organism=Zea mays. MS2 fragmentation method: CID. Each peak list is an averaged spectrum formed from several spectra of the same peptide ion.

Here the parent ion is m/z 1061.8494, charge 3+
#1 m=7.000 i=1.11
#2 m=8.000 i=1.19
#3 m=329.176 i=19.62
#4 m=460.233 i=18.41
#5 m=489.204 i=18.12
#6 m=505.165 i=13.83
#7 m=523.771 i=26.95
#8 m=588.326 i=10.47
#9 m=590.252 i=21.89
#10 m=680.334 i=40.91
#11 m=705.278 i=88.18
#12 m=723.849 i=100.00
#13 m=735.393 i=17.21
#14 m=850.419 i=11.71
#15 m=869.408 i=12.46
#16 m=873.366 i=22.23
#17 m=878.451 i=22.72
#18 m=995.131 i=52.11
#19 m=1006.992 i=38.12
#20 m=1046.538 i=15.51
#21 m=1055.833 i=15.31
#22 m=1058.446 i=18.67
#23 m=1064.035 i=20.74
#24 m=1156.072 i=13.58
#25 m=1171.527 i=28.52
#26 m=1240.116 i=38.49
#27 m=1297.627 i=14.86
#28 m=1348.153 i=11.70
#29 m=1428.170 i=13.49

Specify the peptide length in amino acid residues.
Residue count: 29.

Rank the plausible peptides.
TVQC(+57.02)TDPAGQLPC(+57.02)PLVSPTDPVDFKPESK, almost certain, 99%

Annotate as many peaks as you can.
723.85 = y13^2; 705.28 = b6; 995.13 = y27^3; 680.33 = y12^2; 1240.12 = y23^2; 1006.99 = y18^2; 1171.53 = b11; 523.77 = y9^2; 878.45 = y16^2; 873.37 = b8; 590.25 = b5; 329.18 = b3; 1058.45 = b10; 460.23 = y4; 489.20 = b4; 735.39 = y6; 1046.54 = y9; 1055.83 = p-H2O^3; 1297.63 = y24^2; 505.17 = int. QC(+57.02)TD; 1156.07 = y21^2; 1428.17 = y26^2; 850.42 = y7; 1348.15 = y25^2; 588.33 = y5